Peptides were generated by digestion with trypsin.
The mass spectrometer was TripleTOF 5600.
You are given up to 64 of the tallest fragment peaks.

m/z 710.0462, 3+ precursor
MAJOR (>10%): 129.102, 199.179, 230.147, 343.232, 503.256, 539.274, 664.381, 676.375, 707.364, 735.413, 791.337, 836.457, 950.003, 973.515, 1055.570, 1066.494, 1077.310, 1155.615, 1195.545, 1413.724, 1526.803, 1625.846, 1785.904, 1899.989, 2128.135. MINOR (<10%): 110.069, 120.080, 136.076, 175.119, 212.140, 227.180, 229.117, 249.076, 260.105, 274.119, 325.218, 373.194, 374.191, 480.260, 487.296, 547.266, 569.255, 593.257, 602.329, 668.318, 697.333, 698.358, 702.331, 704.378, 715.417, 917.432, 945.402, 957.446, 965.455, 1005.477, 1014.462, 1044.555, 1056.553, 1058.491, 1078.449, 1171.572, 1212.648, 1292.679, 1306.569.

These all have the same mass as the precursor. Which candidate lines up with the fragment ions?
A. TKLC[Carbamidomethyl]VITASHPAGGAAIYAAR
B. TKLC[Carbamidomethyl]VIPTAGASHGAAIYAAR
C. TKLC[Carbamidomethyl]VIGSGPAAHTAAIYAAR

C
Ion matches (b and y): 15 for A, 15 for B and 21 for C.

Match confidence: confident, 99%
Identified fragments: imm H = 110.069, imm Y = 136.076, y1 = 175.119, b2-H2O = 212.140, b2 = 230.147, internal C[Carbamidomethyl]V = 260.105, internal LC[Carbamidomethyl] = 274.119, b3-H2O = 325.218, b3 = 343.232, y4 = 480.260, b4 = 503.256, b5 = 602.329, y6 = 664.381, y15-H2O^2 = 698.358, precursor-NH3^3 = 704.378, y15^2 = 707.364, b6 = 715.417, y7 = 735.413, y8 = 836.457, y19^2 = 950.003, y9 = 973.515, y10 = 1044.555, b12 = 1155.615, y12 = 1212.648, b13 = 1292.679, y15 = 1413.724, y16 = 1526.803, y17 = 1625.846, y18 = 1785.904, precursor = 2128.135